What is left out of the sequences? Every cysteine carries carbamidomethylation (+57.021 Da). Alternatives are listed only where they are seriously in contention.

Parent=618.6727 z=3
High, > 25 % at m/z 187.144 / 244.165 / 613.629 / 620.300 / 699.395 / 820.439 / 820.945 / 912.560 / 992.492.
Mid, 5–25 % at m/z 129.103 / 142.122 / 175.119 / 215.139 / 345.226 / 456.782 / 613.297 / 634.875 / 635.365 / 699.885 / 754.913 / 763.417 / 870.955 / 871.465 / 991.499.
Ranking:
1) LTNQEDQLPAKDVVRK, 0.90
PTMs: none
Molecular formula: C79H136N24O27
Cleavages seen: 6 of 15
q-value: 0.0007
Organism: Pseudomonas putida
Observed mass: 1852.996 Da
Annotated peaks: 912.560 y8; 456.782 y8 2+; 634.875 y11 2+; 699.395 y12 2+; 763.417 y13 2+; 820.439 y14 2+; 870.955 y15 2+; 215.139 b2; 129.103 y1-H2O; 754.913 y13-NH3 2+; 187.144 a2; 820.945 y14 2+ iso1

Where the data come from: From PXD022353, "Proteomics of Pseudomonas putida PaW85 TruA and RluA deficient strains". The specimen is from Pseudomonas putida KT2440. Recorded for this sample: strain: PaW85 (KT2440 isogenic); material: whole cells; genotype: wild type; medium: M9 glucose + casamino acids; time: mid-log phase. Enzyme used for proteolysis: trypsin. MS instrument: LTQ Orbitrap XL.